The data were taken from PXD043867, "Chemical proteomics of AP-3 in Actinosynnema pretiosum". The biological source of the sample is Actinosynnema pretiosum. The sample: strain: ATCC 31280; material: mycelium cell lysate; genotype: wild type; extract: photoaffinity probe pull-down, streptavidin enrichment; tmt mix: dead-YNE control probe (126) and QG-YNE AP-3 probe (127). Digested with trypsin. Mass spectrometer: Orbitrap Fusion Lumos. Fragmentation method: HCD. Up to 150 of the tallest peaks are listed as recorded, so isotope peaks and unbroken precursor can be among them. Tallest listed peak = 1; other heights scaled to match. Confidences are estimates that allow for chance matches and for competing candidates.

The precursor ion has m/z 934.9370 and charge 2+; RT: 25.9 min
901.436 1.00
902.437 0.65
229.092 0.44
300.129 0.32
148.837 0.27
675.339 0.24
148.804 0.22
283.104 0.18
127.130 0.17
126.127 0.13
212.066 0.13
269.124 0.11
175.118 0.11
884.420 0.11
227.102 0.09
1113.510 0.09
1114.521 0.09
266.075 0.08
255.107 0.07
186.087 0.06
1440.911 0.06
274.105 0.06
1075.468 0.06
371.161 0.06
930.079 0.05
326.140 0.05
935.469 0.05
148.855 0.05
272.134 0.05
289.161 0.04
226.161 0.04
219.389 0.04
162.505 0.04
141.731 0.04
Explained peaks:
y1 175.118
y2 289.161
y6 675.339
y8 901.436
y10 1113.510
b2 229.092
b3 300.129
b2-NH3 212.066
b3-NH3 283.104
a3 272.134
int(NA) 186.087
int(PE) 227.102
int(ESG) 274.105
y8 13C 902.437
y10 13C 1114.521
Peptide call: NNAAQGTVPDPESGELNR, very likely
Modifications: none | Error: -3.5 ppm | Matched intensity: 68% | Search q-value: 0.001 | Residues the ladder does not order: A4-V8, P9-D10, P11-E12, S13-L16